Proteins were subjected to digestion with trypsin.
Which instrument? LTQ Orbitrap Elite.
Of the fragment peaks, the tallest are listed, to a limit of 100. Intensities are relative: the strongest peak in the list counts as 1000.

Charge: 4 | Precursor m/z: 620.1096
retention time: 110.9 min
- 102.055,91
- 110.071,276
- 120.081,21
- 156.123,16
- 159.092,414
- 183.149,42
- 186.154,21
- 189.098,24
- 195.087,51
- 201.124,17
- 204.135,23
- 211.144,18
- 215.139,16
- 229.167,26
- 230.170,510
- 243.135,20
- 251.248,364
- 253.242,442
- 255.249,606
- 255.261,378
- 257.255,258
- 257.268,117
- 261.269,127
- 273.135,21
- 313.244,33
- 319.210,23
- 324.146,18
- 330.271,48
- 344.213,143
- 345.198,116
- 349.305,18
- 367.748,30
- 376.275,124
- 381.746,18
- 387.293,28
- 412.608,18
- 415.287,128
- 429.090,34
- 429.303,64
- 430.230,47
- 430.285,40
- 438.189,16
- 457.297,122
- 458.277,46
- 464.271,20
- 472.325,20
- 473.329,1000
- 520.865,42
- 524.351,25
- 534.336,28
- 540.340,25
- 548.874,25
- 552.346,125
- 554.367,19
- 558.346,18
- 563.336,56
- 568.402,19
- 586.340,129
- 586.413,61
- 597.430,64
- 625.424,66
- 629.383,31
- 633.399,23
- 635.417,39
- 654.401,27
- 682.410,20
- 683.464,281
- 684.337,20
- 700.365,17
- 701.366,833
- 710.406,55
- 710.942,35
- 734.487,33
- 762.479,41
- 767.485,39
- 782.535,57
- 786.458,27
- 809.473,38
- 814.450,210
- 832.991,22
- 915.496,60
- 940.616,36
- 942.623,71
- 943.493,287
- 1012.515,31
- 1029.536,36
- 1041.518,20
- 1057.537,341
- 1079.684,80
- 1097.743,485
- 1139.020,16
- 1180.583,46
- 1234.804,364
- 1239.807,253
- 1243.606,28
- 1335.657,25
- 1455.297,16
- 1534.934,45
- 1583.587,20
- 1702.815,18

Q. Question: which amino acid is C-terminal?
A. K, that is, lysine.

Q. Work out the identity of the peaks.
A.
* 376.275 = y(1)
* 473.329 = y(2)
* 586.413 = y(3)
* 683.464 = y(4)
* 520.865 = y(5)(2+)
* 1097.743 = y(6)
* 1234.804 = y(7)
* 710.942 = y(8)(2+)
* 1534.934 = y(9)
* 344.213 = b(1)
* 457.297 = b(2)
* 586.340 = b(3)
* 701.366 = b(4)
* 814.450 = b(5)
* 943.493 = b(6)
* 1057.537 = b(7)
* 1243.606 = b(8)
* 568.402 = y(3)-H2O
* 684.337 = b(4)-NH3
* 429.303 = a(2)
* 558.346 = a(3)
* 786.458 = a(5)
* 915.496 = a(6)
* 1029.536 = a(7)
* 183.149 = int PI-CO
* 195.087 = int HG
* 211.144 = int PI
* 215.139 = int IE-CO
* 243.135 = int IE
* 324.146 = int WH
* 387.293 = int GK[+229.1629]-CO
* 415.287 = int GK[+229.1629]
* 438.189 = int NWH
* 552.346 = int HGK[+229.1629]
* 625.424 = int GK[+229.1629]PI
* 102.055 = imm(E)
* 110.071 = imm(H)
* 159.092 = imm(W)
* 230.170 = whole tag

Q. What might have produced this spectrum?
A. [+229.1629]-NIEDLENWHGK[+229.1629]PIPK[+229.1629]
Assignment confidence: 99%

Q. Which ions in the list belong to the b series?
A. b1, b2, b3, b4, b5, b6, b7 and b8.

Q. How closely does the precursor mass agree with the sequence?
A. From the calculated m/z, 620.1084, an error of +1.9 ppm follows.

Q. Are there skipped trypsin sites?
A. Missed cleavages: none.